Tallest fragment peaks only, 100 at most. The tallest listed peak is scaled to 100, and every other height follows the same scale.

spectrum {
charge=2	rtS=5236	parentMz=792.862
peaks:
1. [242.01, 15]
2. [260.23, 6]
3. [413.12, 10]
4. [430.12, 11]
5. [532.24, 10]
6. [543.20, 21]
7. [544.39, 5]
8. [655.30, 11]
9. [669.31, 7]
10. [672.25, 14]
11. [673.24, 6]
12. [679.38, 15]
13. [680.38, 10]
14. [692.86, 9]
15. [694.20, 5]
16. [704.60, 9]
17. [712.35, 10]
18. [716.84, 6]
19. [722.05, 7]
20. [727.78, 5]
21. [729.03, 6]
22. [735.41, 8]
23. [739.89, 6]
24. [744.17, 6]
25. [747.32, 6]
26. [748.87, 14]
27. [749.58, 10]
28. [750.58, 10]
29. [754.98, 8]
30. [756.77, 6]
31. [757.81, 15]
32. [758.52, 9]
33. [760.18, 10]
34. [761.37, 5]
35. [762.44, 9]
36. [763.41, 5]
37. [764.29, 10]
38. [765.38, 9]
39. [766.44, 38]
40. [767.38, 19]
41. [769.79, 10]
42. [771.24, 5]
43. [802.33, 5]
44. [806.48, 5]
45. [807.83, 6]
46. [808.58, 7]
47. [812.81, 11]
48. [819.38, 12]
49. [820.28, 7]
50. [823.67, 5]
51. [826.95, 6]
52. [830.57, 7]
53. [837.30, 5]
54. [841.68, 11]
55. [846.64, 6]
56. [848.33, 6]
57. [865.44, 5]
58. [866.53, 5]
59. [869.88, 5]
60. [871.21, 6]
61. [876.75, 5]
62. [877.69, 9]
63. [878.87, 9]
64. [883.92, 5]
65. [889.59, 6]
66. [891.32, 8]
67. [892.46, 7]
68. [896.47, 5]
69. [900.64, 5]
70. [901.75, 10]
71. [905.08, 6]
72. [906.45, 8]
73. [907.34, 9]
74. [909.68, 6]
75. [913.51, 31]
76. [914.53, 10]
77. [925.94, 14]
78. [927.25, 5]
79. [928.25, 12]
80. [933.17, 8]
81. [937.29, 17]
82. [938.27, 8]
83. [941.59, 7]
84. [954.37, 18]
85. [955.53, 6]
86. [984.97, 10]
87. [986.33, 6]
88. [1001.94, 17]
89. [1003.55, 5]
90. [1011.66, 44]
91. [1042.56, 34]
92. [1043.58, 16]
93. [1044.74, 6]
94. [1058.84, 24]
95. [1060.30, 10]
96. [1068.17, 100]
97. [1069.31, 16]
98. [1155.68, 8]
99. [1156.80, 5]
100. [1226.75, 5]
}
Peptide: DNEAIEFSFDLER - 99%
Modifications: none | Elemental formula: C69H101N17O26 | Calculated monoisotopic mass: 1583.7104 Da | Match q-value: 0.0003 | Organism: Homo sapiens | Neutral mass: 1583.709 Da | Order taken from the database: N2-E3, D10-R13
Identified fragments: {"b(4)-17": 413.12, "b(4)": 430.12, "y(4)": 532.24, "b(5)": 543.20, "b(5) M+1": 544.39, "b(6)-17": 655.30, "b(6)": 672.25, "b(6) M+1": 673.24, "y(5)": 679.38, "y(12)^2": 735.41, "y(6)": 766.44, "y(6) M+1": 767.38, "b(7)-17": 802.33, "b(7)": 819.38, "b(7) M+1": 820.28, "y(7)-17": 896.47, "b(8)": 906.45, "y(7)": 913.51, "y(7) M+1": 914.53, "y(8)": 1042.56, "y(8) M+1": 1043.58, "y(9)": 1155.68, "y(9) M+1": 1156.80, "y(10)": 1226.75}

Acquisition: In terms of species, the sample is from Homo sapiens. Sample conditions: strain: 38HK (HPV38 E6/E7-transformed keratinocytes); material: nuclear protein extract; extract: tandem affinity purification (IgG then calmodulin). The proteins underwent trypsin digestion. Spectra were recorded on LTQ Orbitrap Elite using CID fragmentation. Fragment masses are of low resolution, good to about 0.5 m/z.